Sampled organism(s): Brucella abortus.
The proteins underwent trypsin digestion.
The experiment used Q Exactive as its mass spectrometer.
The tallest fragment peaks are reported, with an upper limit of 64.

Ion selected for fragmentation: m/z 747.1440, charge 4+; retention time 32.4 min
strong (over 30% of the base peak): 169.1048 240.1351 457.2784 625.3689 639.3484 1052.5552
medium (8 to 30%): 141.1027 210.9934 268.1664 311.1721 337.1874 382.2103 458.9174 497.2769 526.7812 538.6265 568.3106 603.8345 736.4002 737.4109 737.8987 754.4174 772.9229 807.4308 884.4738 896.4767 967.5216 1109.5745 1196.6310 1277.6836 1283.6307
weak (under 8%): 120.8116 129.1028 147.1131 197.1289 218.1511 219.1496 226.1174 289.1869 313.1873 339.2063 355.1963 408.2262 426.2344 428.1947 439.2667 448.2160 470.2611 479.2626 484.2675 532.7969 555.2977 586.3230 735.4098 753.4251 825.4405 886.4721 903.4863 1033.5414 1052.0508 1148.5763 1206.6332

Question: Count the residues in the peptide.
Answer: 33 residues.

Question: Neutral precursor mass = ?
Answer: 2984.547 Da, i.e. (m/z − 1.00728) × 4.

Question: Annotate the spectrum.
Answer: {"y1-18": 129.1028, "y1": 147.1131, "internal-PV": 197.1289, "y2": 218.1511, "internal-QP": 226.1174, "b2-18": 240.1351, "internal-APV": 268.1664, "y3": 289.1869, "internal-PAAA": 311.1721, "y7(2+)": 313.1873, "internal-PAPA": 337.1874, "internal-AAPV": 339.2063, "internal-PVAS": 355.1963, "internal-PAAAA": 382.2103, "internal-PAAAP": 408.2262, "internal-EAKP": 426.2344, "internal-PAMQ": 428.1947, "y5": 457.2784, "b15(3+)": 458.9174, "internal-PAAAAP": 479.2626, "b10(2+)": 484.2675, "y11(2+)": 526.7812, "b11(2+)": 532.7969, "y12(2+)": 555.2977, "b12(2+)": 568.3106, "b5": 586.3230, "b13(2+)": 603.8345, "y7": 625.3689, "b14(2+)": 639.3484, "b7-18": 736.4002, "b16(2+)": 737.4109, "y8": 753.4251, "b7": 754.4174, "b17(2+)": 772.9229, "b8-18": 807.4308, "b8": 825.4405, "y9": 884.4738, "b20-18(2+)": 886.4721, "b9": 896.4767, "b10": 967.5216, "y11": 1052.5552, "y12": 1109.5745, "y13": 1196.6310, "b13": 1206.6332, "b14": 1277.6836, "y14": 1283.6307}

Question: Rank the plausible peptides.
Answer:
1. KEEAKPAAAAPAAAPVASASSGPAMQPAPAAAK, probability 99%

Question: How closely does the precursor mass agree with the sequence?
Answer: theoretical_mz=747.1420; error=+2.7 ppm.

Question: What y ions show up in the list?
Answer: y1, y2, y3, y5, y7, y8, y9, y11, y12, y13 and y14.

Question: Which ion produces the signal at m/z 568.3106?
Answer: mz=568.3106; ion=b12(2+); description=the first 12 residues (KEEAKPAAAAPA), charge 2+

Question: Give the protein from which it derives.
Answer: Dihydrolipoyllysine-residue succinyltransferase component of 2-oxoglutarate dehydrogenase complex (sucB, Q57AX6), residues 91 to 123.